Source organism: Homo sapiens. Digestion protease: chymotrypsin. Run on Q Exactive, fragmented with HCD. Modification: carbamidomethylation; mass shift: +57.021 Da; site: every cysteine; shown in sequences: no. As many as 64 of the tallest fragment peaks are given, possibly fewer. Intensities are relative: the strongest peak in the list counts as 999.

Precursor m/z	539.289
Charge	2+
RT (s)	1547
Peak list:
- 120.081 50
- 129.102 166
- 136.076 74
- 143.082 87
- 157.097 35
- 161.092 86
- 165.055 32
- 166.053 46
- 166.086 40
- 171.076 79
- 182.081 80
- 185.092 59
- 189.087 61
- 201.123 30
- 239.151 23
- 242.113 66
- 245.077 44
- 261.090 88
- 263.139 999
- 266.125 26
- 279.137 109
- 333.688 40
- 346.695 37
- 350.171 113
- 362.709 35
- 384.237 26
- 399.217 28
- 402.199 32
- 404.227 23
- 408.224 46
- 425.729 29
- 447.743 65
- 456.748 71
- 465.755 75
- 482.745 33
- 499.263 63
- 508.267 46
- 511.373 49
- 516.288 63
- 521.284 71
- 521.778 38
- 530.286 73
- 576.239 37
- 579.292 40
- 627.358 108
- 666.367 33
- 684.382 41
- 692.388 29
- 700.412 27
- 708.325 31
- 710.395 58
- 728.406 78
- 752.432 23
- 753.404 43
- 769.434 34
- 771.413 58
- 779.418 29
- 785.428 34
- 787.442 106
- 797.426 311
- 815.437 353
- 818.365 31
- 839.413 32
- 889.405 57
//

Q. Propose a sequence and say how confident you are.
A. LNRDKTSPF
Certainty: very high, 99%

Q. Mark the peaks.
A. 166.086 (y1); 263.139 (y2); 350.171 (y3); 425.729 (y7(2+)); 482.745 (y8(2+)); 384.237 (b3); 499.263 (b4); 627.358 (b5); 728.406 (b6); 815.437 (b7); 408.224 (b7(2+)); 456.748 (b8(2+)); 710.395 (b6-H2O); 797.426 (b7-H2O); 399.217 (b7-H2O(2+)); 447.743 (b8-H2O(2+)); 700.412 (a6); 787.442 (a7); 530.286 (precursor-H2O(2+)); 157.097 (SP-CO internal); 161.092 (TS-CO internal); 171.076 (TS-H2O internal); 185.092 (SP internal); 189.087 (TS internal); 120.081 (imm(F))

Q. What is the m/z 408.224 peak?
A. Assignment for m/z 408.224: b7(2+), i.e. the first 7 residues (LNRDKTS), charge 2+.

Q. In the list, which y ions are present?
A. y1, y2, y3, y7 and y8.

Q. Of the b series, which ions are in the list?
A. b3, b4, b5, b6, b7 and b8.

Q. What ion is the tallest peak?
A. It is y2 at m/z 263.139: the last 2 residues (PF), charge 1+.